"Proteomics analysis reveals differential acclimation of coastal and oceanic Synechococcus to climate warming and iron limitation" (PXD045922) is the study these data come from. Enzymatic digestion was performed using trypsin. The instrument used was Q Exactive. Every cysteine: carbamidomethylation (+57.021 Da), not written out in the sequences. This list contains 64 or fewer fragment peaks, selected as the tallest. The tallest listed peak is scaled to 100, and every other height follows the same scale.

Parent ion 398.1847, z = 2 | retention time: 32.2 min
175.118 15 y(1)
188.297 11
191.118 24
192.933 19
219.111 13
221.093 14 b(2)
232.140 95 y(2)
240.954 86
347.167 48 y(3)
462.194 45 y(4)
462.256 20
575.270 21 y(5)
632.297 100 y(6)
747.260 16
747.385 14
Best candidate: YGLDDGR
Chance of being right: 0.99
Molecular formula: C33H50N10O13 | Calculated mass: 794.3559 Da | Precursor error: -1.3 ppm | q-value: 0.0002 | Neutral mass: 794.355 Da